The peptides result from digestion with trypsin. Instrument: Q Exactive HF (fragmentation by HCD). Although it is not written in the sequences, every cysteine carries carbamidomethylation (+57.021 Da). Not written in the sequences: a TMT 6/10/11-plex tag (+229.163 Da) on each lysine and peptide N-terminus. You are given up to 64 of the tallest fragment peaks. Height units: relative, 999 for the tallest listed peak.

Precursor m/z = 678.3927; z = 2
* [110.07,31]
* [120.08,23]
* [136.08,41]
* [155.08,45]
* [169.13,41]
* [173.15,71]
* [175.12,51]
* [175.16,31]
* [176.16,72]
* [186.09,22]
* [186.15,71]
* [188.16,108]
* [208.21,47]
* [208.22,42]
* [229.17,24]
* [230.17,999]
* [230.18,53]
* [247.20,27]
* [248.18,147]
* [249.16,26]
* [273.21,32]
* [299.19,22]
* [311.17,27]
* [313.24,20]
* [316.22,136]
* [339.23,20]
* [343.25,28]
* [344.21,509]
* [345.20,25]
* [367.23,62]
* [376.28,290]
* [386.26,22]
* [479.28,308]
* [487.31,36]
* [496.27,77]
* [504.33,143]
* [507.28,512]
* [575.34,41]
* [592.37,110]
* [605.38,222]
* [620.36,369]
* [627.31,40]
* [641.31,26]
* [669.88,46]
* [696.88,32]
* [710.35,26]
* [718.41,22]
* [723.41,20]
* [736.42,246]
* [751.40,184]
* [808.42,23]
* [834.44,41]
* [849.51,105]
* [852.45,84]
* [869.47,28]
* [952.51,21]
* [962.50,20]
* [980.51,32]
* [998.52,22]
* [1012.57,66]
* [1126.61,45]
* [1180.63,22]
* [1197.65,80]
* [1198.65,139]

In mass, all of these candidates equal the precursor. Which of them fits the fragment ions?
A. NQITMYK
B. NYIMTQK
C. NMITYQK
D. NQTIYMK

(B)
Looking at matched b and y ions, we get 4 for A, 12 for B, 6 for C and 4 for D.

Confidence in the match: 0.99
Fragment annotation:
| m/z | ion |
|---|---|
| 136.08 | imm Y |
| 230.17 | cleaved tag |
| 316.22 | a_1 |
| 344.21 | b_1 |
| 376.28 | y_1 |
| 479.28 | a_2 |
| 487.31 | y_2-NH3 |
| 504.33 | y_2 |
| 507.28 | b_2 |
| 592.37 | a_3 |
| 605.38 | y_3 |
| 620.36 | b_3 |
| 669.88 | precursor-NH3(2+) |
| 718.41 | y_4-H2O |
| 723.41 | a_4 |
| 736.42 | y_4 |
| 751.40 | b_4 |
| 834.44 | b_5-H2O |
| 849.51 | y_5 |
| 852.45 | b_5 |
| 952.51 | a_6 |
| 962.50 | b_6-H2O |
| 980.51 | b_6 |
| 1012.57 | y_6 |